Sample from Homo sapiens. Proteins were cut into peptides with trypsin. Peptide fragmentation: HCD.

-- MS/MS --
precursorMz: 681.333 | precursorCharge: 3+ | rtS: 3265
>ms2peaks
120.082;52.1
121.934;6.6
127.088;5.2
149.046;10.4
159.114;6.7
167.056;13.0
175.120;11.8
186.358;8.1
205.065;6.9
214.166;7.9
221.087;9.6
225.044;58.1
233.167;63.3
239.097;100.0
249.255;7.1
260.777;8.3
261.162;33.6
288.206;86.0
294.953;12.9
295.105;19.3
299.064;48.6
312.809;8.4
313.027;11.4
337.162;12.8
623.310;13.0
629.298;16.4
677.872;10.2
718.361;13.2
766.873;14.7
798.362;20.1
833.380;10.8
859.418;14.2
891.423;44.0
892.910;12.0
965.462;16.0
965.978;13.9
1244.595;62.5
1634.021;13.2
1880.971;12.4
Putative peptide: IFSVM[Oxidation]GFPADKDWEDIR [90%]
PTMs: oxidation on M5
Calculated monoisotopic mass: 2040.9615 Da
Matched intensity: 47%
Bond coverage: 7 of 16
Source protein: Cyclin-dependent kinase 19 (CDK19, Q9BWU1)
Precursor neutral mass: 2040.977 Da
Order not shown by the fragments: I1-F2, S3-V4, M5-F7, P8-K11, W13-D15
Explained peaks: 120.08 imm(F) | 175.12 y1 | 205.07 internal-M[Oxidation]G | 233.17 a2 | 261.16 b2 | 288.21 y2 | 718.36 y5 | 798.36 y13++ | 833.38 y6 | 859.42 y15-CH4SO++ | 891.42 y15++ | 1244.60 y10